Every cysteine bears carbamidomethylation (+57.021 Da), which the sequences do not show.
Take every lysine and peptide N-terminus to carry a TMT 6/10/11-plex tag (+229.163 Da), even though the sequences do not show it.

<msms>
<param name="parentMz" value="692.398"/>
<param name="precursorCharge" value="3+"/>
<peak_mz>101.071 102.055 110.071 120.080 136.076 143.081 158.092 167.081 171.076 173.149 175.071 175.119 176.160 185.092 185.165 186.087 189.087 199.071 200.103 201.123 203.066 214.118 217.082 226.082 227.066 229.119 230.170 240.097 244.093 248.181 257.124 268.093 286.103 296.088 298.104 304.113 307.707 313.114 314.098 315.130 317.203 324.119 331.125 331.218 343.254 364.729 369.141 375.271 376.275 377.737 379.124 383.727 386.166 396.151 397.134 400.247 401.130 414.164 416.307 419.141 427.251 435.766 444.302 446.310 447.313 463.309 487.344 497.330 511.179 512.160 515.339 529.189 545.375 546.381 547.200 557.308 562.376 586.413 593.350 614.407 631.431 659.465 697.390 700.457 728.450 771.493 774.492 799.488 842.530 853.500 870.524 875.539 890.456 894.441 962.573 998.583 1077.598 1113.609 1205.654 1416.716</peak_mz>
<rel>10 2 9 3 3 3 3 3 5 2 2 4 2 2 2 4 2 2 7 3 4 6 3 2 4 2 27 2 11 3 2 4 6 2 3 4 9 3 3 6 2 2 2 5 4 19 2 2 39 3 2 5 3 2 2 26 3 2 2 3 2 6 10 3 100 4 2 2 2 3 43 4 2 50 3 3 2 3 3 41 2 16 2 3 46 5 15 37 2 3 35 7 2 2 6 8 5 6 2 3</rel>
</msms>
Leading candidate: LEVGLEQQAELM(ox)LK 35%
Precursor neutral mass: 2074.172 Da
Fragment assignments:
376.28: y1
1077.60: y7
1205.65: y8
343.25: b1
870.52: b6
998.58: b7
444.30: a2
101.07: immonium Q
102.06: immonium E
230.17: cleaved tag

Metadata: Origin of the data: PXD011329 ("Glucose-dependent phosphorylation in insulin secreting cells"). organism=Rattus norvegicus. Digestion was done with trypsin. Note that the instrument was LTQ Orbitrap Elite.